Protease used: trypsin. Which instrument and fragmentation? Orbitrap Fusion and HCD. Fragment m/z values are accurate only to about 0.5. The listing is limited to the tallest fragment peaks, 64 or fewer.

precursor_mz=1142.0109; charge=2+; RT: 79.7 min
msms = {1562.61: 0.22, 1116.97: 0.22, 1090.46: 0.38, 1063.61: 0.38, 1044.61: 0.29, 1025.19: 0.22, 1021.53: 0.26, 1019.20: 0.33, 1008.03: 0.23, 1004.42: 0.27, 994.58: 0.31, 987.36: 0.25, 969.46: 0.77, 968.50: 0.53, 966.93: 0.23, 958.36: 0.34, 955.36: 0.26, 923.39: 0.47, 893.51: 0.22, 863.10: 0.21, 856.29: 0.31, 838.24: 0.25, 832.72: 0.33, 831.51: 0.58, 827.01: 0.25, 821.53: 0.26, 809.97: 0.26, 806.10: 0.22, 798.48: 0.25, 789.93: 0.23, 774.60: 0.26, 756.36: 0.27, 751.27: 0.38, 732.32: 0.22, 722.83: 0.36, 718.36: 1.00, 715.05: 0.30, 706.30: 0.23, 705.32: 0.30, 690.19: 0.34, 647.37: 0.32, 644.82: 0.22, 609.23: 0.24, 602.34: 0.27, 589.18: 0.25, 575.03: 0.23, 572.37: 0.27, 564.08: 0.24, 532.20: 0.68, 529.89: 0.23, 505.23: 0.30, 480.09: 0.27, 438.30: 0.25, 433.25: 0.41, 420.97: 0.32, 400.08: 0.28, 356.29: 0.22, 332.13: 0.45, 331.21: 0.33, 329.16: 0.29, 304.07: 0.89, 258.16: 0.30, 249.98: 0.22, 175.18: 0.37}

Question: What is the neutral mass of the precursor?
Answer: A neutral mass of 2282.007 Da follows from (m/z − 1.00728) × 2.

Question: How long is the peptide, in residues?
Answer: It contains 19 residues.

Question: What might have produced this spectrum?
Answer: NYC[+57.0215]GNIGLEYMHIADVEER (prob. 99%)

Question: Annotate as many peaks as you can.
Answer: y1 (175.18), y2 (304.07), y3 (433.25), b3 (438.30), y4 (532.20), b5 (609.23), y5 (647.37), b6-NH3 (705.32), y6 (718.36), y7 (831.51), y14 2+ (838.24), y16 2+ (923.39), y8 (968.50), b9-NH3 (1004.42), b9 (1021.53)

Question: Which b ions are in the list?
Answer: b3, b5 and b9.

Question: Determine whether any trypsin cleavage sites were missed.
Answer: None present.

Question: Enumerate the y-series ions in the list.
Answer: y1, y2, y3, y4, y5, y6, y7, y8, y14 and y16.

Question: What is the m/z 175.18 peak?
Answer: What appears at m/z 175.18 is y1, namely the last residue (R), charge 1+.